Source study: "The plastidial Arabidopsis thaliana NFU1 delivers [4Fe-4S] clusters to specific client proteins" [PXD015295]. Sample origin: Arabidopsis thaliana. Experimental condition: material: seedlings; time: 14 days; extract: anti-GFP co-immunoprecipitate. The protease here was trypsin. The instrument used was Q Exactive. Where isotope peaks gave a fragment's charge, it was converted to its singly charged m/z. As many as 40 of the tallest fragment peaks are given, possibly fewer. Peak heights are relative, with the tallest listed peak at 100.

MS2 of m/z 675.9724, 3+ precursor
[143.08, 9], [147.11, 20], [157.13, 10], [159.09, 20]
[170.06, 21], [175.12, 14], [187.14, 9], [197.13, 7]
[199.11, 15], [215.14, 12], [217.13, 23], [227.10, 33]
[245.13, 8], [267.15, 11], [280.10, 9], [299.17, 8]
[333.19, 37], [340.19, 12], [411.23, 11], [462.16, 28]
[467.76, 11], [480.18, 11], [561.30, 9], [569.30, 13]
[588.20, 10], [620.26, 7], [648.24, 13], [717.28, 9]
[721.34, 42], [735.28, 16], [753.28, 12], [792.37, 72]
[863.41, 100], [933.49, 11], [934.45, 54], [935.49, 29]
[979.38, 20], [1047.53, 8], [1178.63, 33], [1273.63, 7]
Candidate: EAC(triox)KWSPELAAAC(cam)EVWK (probable)
Chemical formula: C88H132N22O29S2 | Monoisotopic mass: 2024.8972 Da | Precursor mass error: -0.9 ppm | Matched intensity: 70% | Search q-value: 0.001 | Protein match: Ribulose bisphosphate carboxylase large chain (rbcL, O03042) | Position in protein: 447-463 | Residues whose order the peaks leave open: E1-K4, W5-S6, P7-E8, E14-V15
Annotated peaks: 143.08 [internal AA], 147.11 [y(1)], 159.09 [Imm-W], 199.11 [internal PE-CO], 227.10 [internal PE], 280.10 [internal C(triox)K], 333.19 [y(2)], 340.19 [internal PEL], 411.23 [internal PELA], 462.16 [b(4)-H2O], 480.18 [b(4)], 561.30 [y(4)], 648.24 [b(5)-H2O], 721.34 [y(5)], 735.28 [b(6)-H2O], 753.28 [b(6)], 792.37 [y(6)], 863.41 [y(7)], 934.45 [y(8)], 979.38 [b(8)], 1047.53 [y(9)], 1273.63 [y(11)]